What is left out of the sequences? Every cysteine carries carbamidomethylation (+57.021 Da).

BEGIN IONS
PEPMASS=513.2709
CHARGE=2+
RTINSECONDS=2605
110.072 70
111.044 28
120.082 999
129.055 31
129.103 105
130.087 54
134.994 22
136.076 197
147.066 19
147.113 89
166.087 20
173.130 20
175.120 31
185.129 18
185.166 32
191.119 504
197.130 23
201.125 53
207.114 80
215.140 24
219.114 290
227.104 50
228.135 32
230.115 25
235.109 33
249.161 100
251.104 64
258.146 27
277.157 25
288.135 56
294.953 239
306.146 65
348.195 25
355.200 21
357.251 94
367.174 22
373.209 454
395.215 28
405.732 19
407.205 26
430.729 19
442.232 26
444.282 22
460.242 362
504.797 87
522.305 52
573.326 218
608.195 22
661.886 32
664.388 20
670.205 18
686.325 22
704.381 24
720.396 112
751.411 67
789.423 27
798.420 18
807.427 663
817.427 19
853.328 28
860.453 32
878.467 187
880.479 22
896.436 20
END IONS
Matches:
1. FASFISPEK [99%]
Modifications: none; Formula: C49H72N10O14; Monoisotopic mass: 1024.5229 Da; Precursor mass error: +4.2 ppm; Share of listed intensity explained: 74%; Taxon: Homo sapiens; Measured neutral mass: 1024.527 Da; Residues the ladder does not order: P7-E8
Assignments: y1 at 147.113, y3 at 373.209, y4 at 460.242, y5 at 573.326, y6 at 720.396, y7 at 807.427, y8 at 878.467, b2 at 219.114, b3 at 306.146, y1-H2O at 129.103, y1-NH3 at 130.087, y2-H2O at 258.146, y3-H2O at 355.200, y4-H2O at 442.232, y7-H2O at 789.423, y7-H2O²⁺ at 395.215, y8-H2O at 860.453, y8-H2O²⁺ at 430.729, b3-H2O at 288.135, a2 at 191.119, int IS-CO at 173.130, int IS at 201.125, int SF-CO at 207.114, int PE at 227.104, int SF at 235.109, int SFI at 348.195, immonium F at 120.082

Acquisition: The sample originates from Homo sapiens. Frag. method: HCD.